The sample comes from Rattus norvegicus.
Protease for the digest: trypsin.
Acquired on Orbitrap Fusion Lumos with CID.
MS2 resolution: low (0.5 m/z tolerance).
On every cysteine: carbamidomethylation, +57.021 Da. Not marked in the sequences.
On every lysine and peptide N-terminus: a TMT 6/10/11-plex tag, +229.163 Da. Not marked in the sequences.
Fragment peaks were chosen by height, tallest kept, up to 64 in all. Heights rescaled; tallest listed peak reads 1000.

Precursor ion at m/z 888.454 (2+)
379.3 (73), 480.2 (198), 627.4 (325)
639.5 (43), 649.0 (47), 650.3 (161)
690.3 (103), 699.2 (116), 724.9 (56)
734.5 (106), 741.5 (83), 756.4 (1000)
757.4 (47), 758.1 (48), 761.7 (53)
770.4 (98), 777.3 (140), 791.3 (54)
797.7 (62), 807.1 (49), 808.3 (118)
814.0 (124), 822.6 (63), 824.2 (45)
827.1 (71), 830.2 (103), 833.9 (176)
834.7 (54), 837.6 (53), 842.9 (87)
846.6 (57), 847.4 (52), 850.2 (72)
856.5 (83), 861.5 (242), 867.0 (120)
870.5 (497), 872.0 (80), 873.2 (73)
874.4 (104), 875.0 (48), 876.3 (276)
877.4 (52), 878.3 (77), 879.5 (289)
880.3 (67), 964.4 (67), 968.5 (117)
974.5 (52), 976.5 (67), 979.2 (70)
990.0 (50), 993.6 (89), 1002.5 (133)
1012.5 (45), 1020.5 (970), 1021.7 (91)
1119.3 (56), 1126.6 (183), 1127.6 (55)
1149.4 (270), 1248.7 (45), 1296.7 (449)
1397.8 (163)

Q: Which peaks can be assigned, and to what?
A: 379.3 = y3, 480.2 = y4, 627.4 = b4, 650.3 = y6, 756.4 = b5, 757.4 = b5 M+1, 808.3 = y8, 879.5 = precursor-H2O²⁺, 968.5 = b7, 1002.5 = y10-H2O, 1020.5 = y10, 1126.6 = b9, 1127.6 = b9 M+1, 1149.4 = y11, 1248.7 = y12, 1296.7 = b11, 1397.8 = b12

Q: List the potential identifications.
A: ALNVEPDGTGLTCSL [99%]

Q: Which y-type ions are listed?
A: y3, y4, y6, y8, y10, y11 and y12.

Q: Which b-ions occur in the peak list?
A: b4, b5, b7, b9, b11 and b12.

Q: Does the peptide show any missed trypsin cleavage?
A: No site was missed.